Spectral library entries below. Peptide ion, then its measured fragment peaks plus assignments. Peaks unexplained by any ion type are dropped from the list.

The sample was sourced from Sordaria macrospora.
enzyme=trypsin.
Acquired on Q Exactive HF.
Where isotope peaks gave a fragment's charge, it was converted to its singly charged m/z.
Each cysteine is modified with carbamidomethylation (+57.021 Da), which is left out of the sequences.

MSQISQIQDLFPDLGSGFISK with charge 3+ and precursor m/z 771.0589
    {1020.538, 100} [y10+]
    {213.088, 56} [internal-PD]
    {695.374, 41} [y7+]
    {808.457, 40} [y8+]
    {357.177, 30} [internal-IQD]
    {347.139, 27} [b3+]
    {234.145, 26} [y2+]
    {216.098, 23} [internal-SQ]
    {923.486, 22} [y9+]
    {460.223, 22} [b4+]
    {244.093, 22} [internal-QD]
    {329.182, 21} [internal-SQI]
    {675.316, 20} [b6+]
    {1031.488, 19} [b9+]
    {788.402, 19} [b7+]
    {185.092, 17} [internal-PD-CO]
    {1167.607, 15} [y11+]
    {326.172, 14} [internal-PDL]
    {201.124, 14} [internal-IS]
    {329.128, 14} [b3-H2O+]
    {242.150, 12} [internal-QI]
    {551.321, 10} [y5+]
    {432.229, 9} [a4+]
    {347.230, 9} [y3+]
    {638.354, 8} [y6+]
    {311.172, 7} [internal-SQI-H2O]
    {494.298, 6} [y4+]
    {216.135, 6} [y2-H2O+]
    {198.088, 5} [internal-SQ-H2O]
    {229.119, 5} [internal-DL]
    {349.149, 5} [internal-GSGF]
    {547.254, 4} [b5+]
    {485.236, 4} [internal-QIQD]
    {383.195, 4} [internal-PDLG]
    {360.156, 4} [internal-FPD]
    {529.245, 4} [b5-H2O+]
    {760.404, 4} [a7+]
    {1144.559, 3} [b10+]
    {1126.550, 3} [b10-H2O+]
    {416.215, 3} [internal-SQIS]
    {219.080, 2} [b2+]
Estimated probability: 99%

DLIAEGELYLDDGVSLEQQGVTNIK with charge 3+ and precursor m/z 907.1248
    {201.124, 100} [a2+]
    {229.119, 81} [b2+]
    {342.204, 54} [b3+]
    {475.290, 53} [y4+]
    {631.378, 39} [y6+]
    {1216.652, 35} [y11+]
    {240.099, 12} [internal-EQ-H2O]
    {216.098, 12} [internal-TN]
    {374.241, 11} [y3+]
    {300.157, 10} [internal-GEL]
    {759.431, 10} [y7+]
    {1016.536, 10} [y9+]
    {260.196, 9} [y2+]
    {413.239, 9} [b4+]
    {277.157, 9} [internal-LY]
    {742.412, 8} [y7-NH3+]
    {870.462, 8} [y8-NH3+]
    {887.488, 7} [y8+]
    {728.346, 7} [b7+]
    {227.177, 7} [internal-LI]
    {249.160, 7} [internal-LY-CO]
    {258.109, 6} [internal-EQ]
    {215.139, 6} [internal-EL-CO]
    {387.149, 5} [internal-AEGE]
    {243.134, 5} [internal-EL]
    {288.084, 5} [internal-DDG]
Estimated probability: 99%